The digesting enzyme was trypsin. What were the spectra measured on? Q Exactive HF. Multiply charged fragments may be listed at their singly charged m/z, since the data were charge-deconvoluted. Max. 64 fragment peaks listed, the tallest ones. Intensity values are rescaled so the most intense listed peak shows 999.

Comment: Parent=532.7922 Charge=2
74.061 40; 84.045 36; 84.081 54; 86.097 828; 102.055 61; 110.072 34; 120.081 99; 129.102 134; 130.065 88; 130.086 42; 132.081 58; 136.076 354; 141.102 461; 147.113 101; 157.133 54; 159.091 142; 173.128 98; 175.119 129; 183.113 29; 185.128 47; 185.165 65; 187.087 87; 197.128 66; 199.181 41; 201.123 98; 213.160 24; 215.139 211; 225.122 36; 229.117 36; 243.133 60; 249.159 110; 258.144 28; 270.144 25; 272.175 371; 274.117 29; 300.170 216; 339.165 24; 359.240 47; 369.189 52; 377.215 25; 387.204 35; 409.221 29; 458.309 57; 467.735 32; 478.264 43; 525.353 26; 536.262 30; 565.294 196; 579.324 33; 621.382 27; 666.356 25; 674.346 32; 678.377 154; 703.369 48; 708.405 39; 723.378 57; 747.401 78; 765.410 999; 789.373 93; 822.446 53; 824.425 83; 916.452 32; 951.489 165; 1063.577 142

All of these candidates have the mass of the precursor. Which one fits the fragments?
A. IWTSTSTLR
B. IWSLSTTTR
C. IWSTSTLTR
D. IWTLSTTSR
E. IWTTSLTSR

Best fit: B
b and y ions matched in the spectrum: 4 for A, 9 for B, 6 for C, 4 for D and 4 for E.

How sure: 99%
Identified fragments: 175.119: y1, 377.215: y3, 478.264: y4, 565.294: y5, 678.377: y6, 765.410: y7, 951.489: y8, 300.170: b2, 387.204: b3, 747.401: y7-H2O, 467.735: y8-NH3++, 369.189: b3-H2O, 272.175: a2, 173.128: int SL-CO, 183.113: int SL-H2O, 201.123: int SL, 274.117: int WS, 74.061: imm T, 86.097: imm L/I, 159.091: imm W